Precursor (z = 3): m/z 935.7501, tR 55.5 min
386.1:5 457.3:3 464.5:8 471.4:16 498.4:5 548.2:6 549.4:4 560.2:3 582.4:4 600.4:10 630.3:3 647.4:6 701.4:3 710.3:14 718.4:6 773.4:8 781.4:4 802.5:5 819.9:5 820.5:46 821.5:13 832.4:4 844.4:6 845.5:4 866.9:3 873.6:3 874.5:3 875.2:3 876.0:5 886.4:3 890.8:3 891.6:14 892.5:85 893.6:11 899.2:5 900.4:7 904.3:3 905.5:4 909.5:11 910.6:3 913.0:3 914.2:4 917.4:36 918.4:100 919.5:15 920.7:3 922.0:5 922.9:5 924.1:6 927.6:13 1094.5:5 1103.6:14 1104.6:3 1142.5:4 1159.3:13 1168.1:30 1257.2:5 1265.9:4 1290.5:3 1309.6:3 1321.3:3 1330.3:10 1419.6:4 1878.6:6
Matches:
1) FIDNAREEEDAEEDSQPTEEPVQK, 90%
PTMs: none | Chemical formula: C116H177N31O50 | Precursor mass error: +0.9 ppm | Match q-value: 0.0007 | Taxon: Saccharomyces cerevisiae | Observed mass: 2804.228 Da
Peak identities: 464.5 y(8)++ | 471.4 y(4)+ | 582.4 y(5)-H2O+ | 600.4 y(5)+ | 701.4 b(12)-H2O++ | 710.3 b(12)++ | 832.4 b(14)++ | 866.9 b(15)-H2O++ | 876.0 b(15)++ | 909.5 y(8)-H2O+ | 910.6 y(8)-H2O+ M+1 | 927.6 y(8)+ | 1094.5 b(19)-H2O++ | 1103.6 b(19)++ | 1142.5 y(10)+ | 1168.1 b(20)++ | 1257.2 b(22)-H2O++ | 1290.5 b(11)+ | 1330.3 b(23)++ | 1419.6 b(12)+ | 1878.6 b(16)+

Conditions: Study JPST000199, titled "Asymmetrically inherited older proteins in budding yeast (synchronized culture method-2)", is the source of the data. The sample analysed here came from Saccharomyces cerevisiae. The study seeks yeast proteins whose older copies are preferentially retained by mother cells at division, which may contribute to replicative aging. Virgin G1 cells were grown through one synchronized cycle while newly synthesized proteins were labelled with stable-isotope amino acids; mother and daughter cells were then separated and their proteomes analysed in three datasets, each fractionated. Conditions of this sample: run type: fraction series; material: daughter cells; time: one synchronized cell cycle from virgin G1 cells; fraction: 1. The protein sample was treated with trypsin for digestion. Acquisition instrument: LTQ Orbitrap. MS2 resolution: low (0.5 m/z tolerance).